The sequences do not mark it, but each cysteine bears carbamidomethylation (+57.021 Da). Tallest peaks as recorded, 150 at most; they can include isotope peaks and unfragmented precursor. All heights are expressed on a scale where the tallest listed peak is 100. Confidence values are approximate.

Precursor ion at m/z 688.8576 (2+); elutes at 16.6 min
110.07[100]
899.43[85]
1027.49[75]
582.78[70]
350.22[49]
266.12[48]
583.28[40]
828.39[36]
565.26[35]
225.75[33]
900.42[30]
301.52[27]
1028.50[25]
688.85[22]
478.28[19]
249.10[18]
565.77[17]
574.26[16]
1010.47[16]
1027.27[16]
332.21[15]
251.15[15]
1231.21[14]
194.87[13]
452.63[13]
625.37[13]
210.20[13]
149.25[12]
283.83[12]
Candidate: VIHQANSGGPSGPR
Confidence: 90%
Other possibilities: none in contention
Modifications: none; Theoretical neutral mass: 1375.6957 Da; Intensity explained: 68%; Bonds covered: 4 of 13; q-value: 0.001; Protein match: Glycosyltransferase (OGH68_11780, A0ABY6I533); Protein's organism: Streptomyces peucetius; Residues the ladder does not order: V1-I2, N6-R14
Interpreted peaks:
| m/z | ion |
|---|---|
| 110.07 | imm. H |
| 251.15 | internal-IH |
| 266.12 | internal-HQ |
| 332.21 | b(3)-H2O |
| 350.22 | b(3) |
| 478.28 | b(4) |
| 574.26 | y(12)-NH3++ |
| 582.78 | y(12)++ |
| 583.28 | y(12)++ isotope |
| 828.39 | y(9) |
| 899.43 | y(10) |
| 1010.47 | y(11)-NH3 |
| 1027.49 | y(11) |
| 1028.50 | y(11) isotope |

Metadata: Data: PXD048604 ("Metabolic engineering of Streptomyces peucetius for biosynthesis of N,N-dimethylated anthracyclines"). Taxon: Streptomyces peucetius subsp. caesius. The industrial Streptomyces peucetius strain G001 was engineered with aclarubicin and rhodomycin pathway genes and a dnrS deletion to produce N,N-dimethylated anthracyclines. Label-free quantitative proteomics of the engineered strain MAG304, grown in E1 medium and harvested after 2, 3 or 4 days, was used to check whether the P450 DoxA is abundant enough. Digestion was done with trypsin. Spectra were acquired by HCD fragmentation; the instrument was Q Exactive HF.